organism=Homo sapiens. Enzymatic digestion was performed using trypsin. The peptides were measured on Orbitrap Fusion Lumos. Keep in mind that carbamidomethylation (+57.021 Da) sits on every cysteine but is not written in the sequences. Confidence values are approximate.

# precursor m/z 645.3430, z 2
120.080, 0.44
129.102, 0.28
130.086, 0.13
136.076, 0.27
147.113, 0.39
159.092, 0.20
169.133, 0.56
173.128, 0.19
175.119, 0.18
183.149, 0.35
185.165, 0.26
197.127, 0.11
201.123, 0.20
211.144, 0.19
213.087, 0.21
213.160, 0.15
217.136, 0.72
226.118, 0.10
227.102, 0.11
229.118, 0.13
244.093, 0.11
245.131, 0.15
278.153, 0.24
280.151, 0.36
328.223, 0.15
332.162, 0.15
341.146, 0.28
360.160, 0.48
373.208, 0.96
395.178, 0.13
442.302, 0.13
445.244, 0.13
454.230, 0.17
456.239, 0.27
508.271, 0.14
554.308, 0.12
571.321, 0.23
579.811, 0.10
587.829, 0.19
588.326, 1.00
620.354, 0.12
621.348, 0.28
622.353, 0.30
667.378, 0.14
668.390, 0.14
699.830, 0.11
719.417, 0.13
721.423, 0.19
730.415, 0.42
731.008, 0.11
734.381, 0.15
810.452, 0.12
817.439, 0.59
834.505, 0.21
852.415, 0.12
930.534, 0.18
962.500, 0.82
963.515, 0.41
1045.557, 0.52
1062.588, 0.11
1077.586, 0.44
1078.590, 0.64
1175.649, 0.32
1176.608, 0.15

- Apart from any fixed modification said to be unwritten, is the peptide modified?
  Nope.

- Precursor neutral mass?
  M = (m/z − 1.00728) × 2 = 1288.671 Da.

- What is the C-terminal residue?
  It is lysine (K).

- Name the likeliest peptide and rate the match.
  LMDISPFLPEK (confidence 99%)

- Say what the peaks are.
  373.208 [y3], 217.136 [a2], 817.439 [y7], 1045.557 [y9], 360.160 [b3], 120.080 [F immonium], 730.415 [y6], 147.113 [y1], 129.102 [y1-H2O], 930.534 [y8], 1176.608 [y10], 245.131 [b2], 332.162 [a3], 130.086 [y1-NH3], 445.244 [internal-ISPF]

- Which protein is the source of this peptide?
  Microtubule cross-linking factor 1 (MTCL1, Q9Y4B5), residues 1395 to 1405.

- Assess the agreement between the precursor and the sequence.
  Calculation gives m/z 645.3441, hence an error of -1.8 ppm.

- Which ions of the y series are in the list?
  y1, y3, y6, y7, y8, y9 and y10.